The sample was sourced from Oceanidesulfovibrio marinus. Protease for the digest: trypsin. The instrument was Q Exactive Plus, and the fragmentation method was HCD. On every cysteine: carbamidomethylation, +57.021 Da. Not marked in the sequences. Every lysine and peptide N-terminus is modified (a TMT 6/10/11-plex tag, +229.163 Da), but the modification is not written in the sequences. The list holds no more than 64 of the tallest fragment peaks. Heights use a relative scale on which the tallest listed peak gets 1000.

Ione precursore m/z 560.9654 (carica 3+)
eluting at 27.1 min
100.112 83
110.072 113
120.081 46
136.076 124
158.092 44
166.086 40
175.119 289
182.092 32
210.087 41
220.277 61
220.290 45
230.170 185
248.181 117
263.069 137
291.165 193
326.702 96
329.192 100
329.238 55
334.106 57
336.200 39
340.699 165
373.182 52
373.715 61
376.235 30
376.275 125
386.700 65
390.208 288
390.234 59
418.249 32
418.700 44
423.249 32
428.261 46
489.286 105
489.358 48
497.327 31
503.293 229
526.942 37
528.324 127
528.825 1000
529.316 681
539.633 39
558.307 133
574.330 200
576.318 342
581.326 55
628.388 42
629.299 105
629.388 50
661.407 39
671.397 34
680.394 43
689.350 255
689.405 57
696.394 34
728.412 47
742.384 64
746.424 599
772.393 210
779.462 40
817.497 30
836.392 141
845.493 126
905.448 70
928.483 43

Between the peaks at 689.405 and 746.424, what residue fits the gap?
A gap of 57.019 fits glycine (G), residue mass 57.021.

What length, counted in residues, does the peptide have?
The peptide is 14 residues long.

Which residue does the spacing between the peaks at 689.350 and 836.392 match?
The step is 147.042; methionine (M) with oxidation has residue mass 147.035 and matches it.

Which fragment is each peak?
175.119 y1, 390.208 y3, 503.293 y4, 574.330 y5, 689.350 y6, 836.392 y7, 418.700 y7++, 418.249 b2, 489.286 b3, 576.318 b4, 689.405 b5, 746.424 b6, 845.493 b7, 158.092 y1-NH3, 373.182 y3-NH3, 772.393 y7-CH4SO, 386.700 y7-CH4SO++, 928.483 y9-CH4SO, 558.307 b4-H2O, 671.397 b5-H2O, 728.412 b6-H2O, 661.407 a5, 817.497 a7, 539.633 precursor-CH4SO+++, 334.106 internal M(+15.99)DA, 230.170 cleaved tag

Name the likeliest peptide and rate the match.
1. STASLGVM(+15.99)DAISQR	0.99

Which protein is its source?
Nitroreductase domain-containing protein (DQK91_16410, A0A6P1ZDI9), residues 2 to 15.

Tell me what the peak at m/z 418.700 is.
The peak at m/z 418.700 is the ion y7++, which here means the last 7 residues (MDAISQR), charge 2+.